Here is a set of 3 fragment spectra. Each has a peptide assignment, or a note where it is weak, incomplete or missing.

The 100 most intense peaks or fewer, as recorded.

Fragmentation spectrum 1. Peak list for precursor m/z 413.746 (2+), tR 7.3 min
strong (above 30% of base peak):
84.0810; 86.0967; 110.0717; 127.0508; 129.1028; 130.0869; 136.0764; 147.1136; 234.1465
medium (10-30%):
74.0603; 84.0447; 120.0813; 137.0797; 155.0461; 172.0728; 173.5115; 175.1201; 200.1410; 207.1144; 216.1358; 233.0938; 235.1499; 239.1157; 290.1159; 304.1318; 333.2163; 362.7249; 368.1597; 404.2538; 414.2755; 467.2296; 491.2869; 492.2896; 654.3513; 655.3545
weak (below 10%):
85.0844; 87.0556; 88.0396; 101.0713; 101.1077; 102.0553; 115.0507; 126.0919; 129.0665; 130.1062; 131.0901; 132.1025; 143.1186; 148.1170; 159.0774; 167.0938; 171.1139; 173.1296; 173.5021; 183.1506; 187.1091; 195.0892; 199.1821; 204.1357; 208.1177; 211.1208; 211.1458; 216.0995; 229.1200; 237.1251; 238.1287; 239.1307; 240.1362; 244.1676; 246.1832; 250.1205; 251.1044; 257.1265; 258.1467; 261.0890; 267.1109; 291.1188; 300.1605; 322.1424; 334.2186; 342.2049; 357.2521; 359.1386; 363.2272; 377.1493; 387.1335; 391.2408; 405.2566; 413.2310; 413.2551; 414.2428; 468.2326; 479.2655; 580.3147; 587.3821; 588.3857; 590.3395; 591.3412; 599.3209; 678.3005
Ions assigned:
- a1+, 74.0603
- immonium E-H2O, 84.0447
- immonium K-NH3, 84.0810
- immonium K-NH3 iso1, 85.0844
- immonium L/I, 86.0967
- immonium K, 101.1077
- immonium E, 102.0553
- immonium H, 110.0717
- y1-H2O+, 129.1028
- y1-NH3+, 130.0869
- y1-H2O+ iso1, 130.1062
- y1-NH3+ iso1, 131.0901
- y1+, 147.1136
- y1+ iso1, 148.1170
- a2+, 211.1208
- b2+, 239.1157
- y2+, 246.1832
- internal EVI, 342.2049
- y6++, 362.7249
- y6++ iso1, 363.2272
- b3+, 368.1597
- b4+, 467.2296
- b4+ iso1, 468.2326
- internal HEVI, 479.2655
- b5+, 580.3147
- y5+, 587.3821
- y5+ iso1, 588.3857
Best match: THEVIVK with an M+1 precursor
Reliability: 0.90
Runners-up: none
Elemental formula: C37H64N10O11
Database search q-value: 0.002
Measured neutral mass: 825.477 Da (M+1 peak)

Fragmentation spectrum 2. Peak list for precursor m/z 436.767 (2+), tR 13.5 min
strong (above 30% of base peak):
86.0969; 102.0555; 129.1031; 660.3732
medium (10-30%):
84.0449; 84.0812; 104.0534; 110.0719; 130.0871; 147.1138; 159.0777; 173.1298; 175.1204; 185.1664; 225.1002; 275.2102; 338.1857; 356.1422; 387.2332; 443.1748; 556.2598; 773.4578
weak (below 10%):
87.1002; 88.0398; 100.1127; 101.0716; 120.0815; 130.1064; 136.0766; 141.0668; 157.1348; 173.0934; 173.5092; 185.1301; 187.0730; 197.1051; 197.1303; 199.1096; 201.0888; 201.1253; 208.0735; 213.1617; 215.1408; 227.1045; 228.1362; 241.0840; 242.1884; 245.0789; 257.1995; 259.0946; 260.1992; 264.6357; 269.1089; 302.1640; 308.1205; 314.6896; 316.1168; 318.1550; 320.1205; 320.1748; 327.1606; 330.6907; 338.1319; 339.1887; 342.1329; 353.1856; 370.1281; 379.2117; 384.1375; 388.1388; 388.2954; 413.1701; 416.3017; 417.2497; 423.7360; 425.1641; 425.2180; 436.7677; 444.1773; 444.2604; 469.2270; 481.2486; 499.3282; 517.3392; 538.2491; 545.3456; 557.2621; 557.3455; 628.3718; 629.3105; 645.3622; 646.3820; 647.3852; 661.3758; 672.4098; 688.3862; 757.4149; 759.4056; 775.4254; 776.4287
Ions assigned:
- immonium E-H2O, 84.0449
- immonium K-NH3, 84.0812
- immonium L/I, 86.0969
- immonium L/I iso1, 87.1002
- immonium D, 88.0398
- immonium E, 102.0555
- y1+, 175.1204
- a2+, 185.1664
- b2+, 213.1617
- y5++, 330.6907
- y6++, 387.2332
- y3+, 416.3017
- parent++, 436.7677
- y4+, 545.3456
- y5+, 660.3732
- y5+ iso1, 661.3758
- y6+, 773.4578
Best match: VLDELKR
Reliability: 0.50
Runners-up: none
Measured neutral mass: 871.519 Da

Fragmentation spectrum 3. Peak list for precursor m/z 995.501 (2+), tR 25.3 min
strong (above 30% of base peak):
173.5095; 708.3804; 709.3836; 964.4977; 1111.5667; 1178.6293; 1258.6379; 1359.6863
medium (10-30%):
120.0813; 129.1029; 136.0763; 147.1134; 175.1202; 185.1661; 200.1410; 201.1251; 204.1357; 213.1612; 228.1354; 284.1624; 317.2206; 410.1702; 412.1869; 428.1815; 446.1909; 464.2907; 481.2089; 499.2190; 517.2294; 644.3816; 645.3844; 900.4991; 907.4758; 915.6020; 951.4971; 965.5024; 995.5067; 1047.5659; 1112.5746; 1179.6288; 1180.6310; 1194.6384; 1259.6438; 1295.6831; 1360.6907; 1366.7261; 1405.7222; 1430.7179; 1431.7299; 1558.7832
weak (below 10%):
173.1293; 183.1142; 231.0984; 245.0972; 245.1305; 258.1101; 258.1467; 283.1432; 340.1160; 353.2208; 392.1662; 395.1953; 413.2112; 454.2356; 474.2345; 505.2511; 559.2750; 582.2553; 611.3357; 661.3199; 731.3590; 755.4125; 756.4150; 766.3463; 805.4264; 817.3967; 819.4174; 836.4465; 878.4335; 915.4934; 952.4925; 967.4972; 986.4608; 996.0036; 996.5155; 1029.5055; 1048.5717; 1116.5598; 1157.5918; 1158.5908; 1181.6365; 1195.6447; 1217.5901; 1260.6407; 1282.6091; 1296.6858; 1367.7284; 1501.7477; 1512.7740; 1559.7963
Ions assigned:
- immonium F, 120.0813
- y1-H2O+, 129.1029
- y1+, 147.1134
- a2+, 173.1293
- b2-H2O+, 183.1142
- b2+, 201.1251
- y2+, 204.1357
- internal TE, 231.0984
- internal PM[+15.9949], 245.0972
- internal EGA, 258.1101
- b3-H2O+, 284.1624
- y3+, 317.2206
- internal PM[+15.9949]F, 392.1662
- y4+, 464.2907
- y9-NH3++, 474.2345
- internal PM[+15.9949]FL, 505.2511
- b6+, 559.2750
- y6-CH4SO+, 644.3816
- y6-CH4SO+ iso1, 645.3844
- y6+, 708.3804
- y6+ iso1, 709.3836
- b8+, 731.3590
- y7-NH3+, 819.4174
- y7+, 836.4465
- b9+, 878.4335
- y9-CH4SO+, 900.4991
- y8+, 907.4758
- y9+, 964.4977
- y9+ iso1, 965.5024
- y10-CH4SO+, 1047.5659
- y10-CH4SO+ iso1, 1048.5717
- y10+, 1111.5667
- y10+ iso1, 1112.5746
- y11-CH4SO+, 1194.6384
- y11-CH4SO+ iso1, 1195.6447
- y11+, 1258.6379
- y11+ iso1, 1259.6438
- y11+ iso2, 1260.6407
- y12-CH4SO+, 1295.6831
- y12-CH4SO+ iso1, 1296.6858
- y12+, 1359.6863
- y12+ iso1, 1360.6907
- y13-CH4SO+, 1366.7261
- y13-CH4SO+ iso1, 1367.7284
- y13+, 1430.7179
- y13+ iso1, 1431.7299
- y14+, 1501.7477
- y15+, 1558.7832
- y15+ iso1, 1559.7963
Best match: ISTEGAATFFGAQPM[+15.9949]FLGK with an M+1 precursor
Reliability: 0.98
Runners-up: none
Elemental formula: C91H137N21O27S
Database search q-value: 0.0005
Measured neutral mass: 1988.987 Da (M+1 peak)

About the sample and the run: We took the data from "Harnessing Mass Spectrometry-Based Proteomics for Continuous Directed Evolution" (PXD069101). Sample species: Saccharomyces cerevisiae. Sample conditions: method: nano C18 LC, Orbitrap Fusion DDA, label-free. Proteolysis: trypsin. Precursors were fragmented using HCD.